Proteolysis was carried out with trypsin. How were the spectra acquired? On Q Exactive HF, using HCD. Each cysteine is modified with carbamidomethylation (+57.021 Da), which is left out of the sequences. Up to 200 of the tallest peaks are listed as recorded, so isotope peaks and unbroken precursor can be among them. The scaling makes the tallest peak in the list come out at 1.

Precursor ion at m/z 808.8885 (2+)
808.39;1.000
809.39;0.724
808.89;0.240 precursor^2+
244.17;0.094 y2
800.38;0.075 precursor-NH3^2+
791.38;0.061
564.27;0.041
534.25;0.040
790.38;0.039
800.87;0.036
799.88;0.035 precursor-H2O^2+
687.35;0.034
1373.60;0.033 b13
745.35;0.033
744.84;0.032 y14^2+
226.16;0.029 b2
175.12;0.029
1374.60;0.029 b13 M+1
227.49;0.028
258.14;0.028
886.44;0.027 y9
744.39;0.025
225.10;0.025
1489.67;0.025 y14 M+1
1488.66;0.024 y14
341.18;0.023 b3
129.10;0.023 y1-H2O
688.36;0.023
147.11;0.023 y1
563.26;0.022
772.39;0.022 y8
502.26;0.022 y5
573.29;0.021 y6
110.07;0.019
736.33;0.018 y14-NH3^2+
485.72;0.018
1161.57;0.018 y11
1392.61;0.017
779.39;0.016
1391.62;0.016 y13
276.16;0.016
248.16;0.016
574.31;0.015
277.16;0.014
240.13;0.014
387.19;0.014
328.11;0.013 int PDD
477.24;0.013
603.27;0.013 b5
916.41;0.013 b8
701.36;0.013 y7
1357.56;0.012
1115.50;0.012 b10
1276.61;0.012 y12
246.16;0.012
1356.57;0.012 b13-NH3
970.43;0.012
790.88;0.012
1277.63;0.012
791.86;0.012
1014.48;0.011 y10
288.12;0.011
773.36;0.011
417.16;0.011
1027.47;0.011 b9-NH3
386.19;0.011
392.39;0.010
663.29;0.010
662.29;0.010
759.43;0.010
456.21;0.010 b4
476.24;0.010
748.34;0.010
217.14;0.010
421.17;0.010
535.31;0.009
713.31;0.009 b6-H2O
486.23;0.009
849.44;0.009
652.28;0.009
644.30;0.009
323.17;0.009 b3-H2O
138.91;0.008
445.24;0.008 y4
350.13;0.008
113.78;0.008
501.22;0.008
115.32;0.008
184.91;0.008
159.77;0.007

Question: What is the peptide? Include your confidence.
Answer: KPDDFQNAQAGSNPK, probability 0.99

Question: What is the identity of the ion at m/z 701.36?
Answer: The peak at m/z 701.36 comes from y7, that is, the last 7 residues (QAGSNPK), charge 1+.

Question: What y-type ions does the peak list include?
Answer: y1, y2, y4, y5, y6, y7, y8, y9, y10, y11, y12, y13 and y14.

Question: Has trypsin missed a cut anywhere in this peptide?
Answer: Zero missed sites.